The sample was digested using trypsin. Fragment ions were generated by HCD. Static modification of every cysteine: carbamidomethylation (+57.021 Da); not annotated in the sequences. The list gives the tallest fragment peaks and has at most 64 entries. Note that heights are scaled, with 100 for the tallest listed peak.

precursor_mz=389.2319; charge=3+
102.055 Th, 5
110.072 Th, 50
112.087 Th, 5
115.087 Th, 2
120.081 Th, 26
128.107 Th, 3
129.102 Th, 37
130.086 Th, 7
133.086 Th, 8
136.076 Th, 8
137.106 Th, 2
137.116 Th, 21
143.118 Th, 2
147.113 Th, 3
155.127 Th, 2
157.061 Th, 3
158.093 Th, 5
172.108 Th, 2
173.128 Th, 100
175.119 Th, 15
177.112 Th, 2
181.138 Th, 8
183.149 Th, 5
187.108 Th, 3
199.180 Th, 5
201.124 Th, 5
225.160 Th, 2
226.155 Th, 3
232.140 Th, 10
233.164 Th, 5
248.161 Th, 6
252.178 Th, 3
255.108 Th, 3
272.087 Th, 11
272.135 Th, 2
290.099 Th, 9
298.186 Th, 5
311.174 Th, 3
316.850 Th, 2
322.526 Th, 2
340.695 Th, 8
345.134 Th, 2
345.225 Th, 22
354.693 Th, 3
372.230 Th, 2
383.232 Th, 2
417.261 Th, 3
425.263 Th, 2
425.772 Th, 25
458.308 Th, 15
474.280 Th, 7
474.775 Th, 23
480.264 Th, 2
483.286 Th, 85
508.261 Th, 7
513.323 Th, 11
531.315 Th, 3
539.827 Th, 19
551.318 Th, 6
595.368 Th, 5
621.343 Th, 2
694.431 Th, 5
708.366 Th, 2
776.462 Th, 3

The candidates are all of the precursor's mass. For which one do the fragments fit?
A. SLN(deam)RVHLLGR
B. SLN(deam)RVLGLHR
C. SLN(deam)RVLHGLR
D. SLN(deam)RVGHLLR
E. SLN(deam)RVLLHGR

Candidate A. b and y ions that find a matching peak: 12 for A, 9 for B, 9 for C, 8 for D and 9 for E.

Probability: 0.99
Peak identities:
Imm-H: 110.072
Imm-R-NH3: 112.087
y1-NH3: 158.093
a2: 173.128
y1: 175.119
b2: 201.124
y2: 232.140
internal N(deam)R: 272.135
y5++: 298.186
y8+++: 322.526
y3: 345.225
b6++: 354.693
p-H2O+++: 383.232
y7-NH3++: 417.261
y7++: 425.772
y4: 458.308
y8-NH3++: 474.775
y8++: 483.286
internal N(deam)RVH: 508.261
y9-NH3++: 531.315
y9++: 539.827
y5: 595.368
y6: 694.431